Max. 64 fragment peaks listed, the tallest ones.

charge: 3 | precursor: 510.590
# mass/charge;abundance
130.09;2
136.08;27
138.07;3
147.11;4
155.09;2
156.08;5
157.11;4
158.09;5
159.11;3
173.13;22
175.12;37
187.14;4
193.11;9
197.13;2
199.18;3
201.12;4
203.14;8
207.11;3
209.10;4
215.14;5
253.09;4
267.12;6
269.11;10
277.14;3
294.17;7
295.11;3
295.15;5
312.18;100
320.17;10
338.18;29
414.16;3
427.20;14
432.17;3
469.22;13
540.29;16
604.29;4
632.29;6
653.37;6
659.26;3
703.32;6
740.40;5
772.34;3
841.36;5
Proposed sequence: SLHMYASSLLDHR
Match confidence: 99%
Mods: none
Bond coverage: 11 of 12
Species: Equus caballus
Residues whose order the peaks leave open: S1-L2
Peak assignments: 136.08 [immonium Y], 157.11 [y1-H2O+], 158.09 [y1-NH3+], 173.13 [a2+], 175.12 [y1+], 201.12 [b2+], 253.09 [int. DH], 267.12 [int. MY-CO], 269.11 [int. HM], 294.17 [y2-H2O+], 295.11 [int. MY], 295.15 [y2-NH3+], 312.18 [y2+], 320.17 [b3-H2O+], 338.18 [b3+], 427.20 [y3+], 432.17 [int. HMY], 469.22 [b4+], 540.29 [y4+], 604.29 [a5+], 632.29 [b5+], 653.37 [y5+], 703.32 [b6+], 740.40 [y6+], 772.34 [b7-H2O+]

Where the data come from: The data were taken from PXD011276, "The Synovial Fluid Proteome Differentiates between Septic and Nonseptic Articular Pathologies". The sample was sourced from Equus caballus. The enzyme used for digestion was trypsin. Acquisition was done on Q Exactive.